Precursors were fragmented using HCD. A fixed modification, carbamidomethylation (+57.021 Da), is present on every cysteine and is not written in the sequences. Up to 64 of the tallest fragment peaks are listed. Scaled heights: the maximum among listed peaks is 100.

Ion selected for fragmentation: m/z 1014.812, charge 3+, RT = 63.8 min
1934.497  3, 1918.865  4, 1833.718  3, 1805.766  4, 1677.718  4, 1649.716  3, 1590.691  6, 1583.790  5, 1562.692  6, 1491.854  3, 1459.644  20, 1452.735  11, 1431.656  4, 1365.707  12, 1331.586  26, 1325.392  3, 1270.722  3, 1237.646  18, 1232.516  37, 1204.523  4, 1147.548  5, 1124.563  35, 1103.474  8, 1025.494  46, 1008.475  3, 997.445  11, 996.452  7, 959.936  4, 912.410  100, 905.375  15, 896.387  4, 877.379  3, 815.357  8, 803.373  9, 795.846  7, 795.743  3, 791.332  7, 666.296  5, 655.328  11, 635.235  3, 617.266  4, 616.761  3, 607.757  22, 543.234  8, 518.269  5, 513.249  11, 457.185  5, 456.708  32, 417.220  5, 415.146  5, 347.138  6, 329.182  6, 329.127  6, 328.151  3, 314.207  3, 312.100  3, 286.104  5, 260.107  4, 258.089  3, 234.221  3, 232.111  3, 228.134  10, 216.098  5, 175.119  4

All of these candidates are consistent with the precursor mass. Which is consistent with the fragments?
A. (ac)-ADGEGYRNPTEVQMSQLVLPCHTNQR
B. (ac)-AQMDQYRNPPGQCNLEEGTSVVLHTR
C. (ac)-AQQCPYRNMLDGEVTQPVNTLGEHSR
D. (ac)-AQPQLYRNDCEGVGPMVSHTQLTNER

A, sequence (ac)-ADGEGYRNPTEVQMSQLVLPCHTNQR. The counts of b and y ions that match are 31 for A, 1 for B, 3 for C and 1 for D.

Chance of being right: 0.99
Interpreted peaks:
  175.119 y1+
  216.098 SQ internal
  228.134 VQ internal
  232.111 QM-CO internal
  258.089 PC internal
  260.107 QM internal
  286.104 b3+
  328.151 PTE internal
  329.127 QMS-H2O internal
  329.182 SQL internal
  347.138 QMS internal
  415.146 b4+
  417.220 y3+
  456.708 y7++
  513.249 y8++
  518.269 y4+
  543.234 b10-H2O++
  607.757 b11-H2O++
  616.761 b11++
  617.266 b11++ 13C
  635.235 b6+
  655.328 y5+
  666.296 b12++
  791.332 b7+
  795.846 b14++
  815.357 y6+
  877.379 a8+
  905.375 b8+
  912.410 y7+
  959.936 b17++
  1008.475 y8-NH3+
  1025.494 y8+
  1103.474 b10+
  1124.563 y9+
  1204.523 a11+
  1232.516 b11+
  1237.646 y10+
  1331.586 b12+
  1365.707 y11+
  1431.656 a13+
  1452.735 y12+
  1459.644 b13+
  1562.692 a14+
  1583.790 y13+
  1590.691 b14+
  1649.716 a15+
  1677.718 b15+
  1805.766 b16+
  1918.865 b17+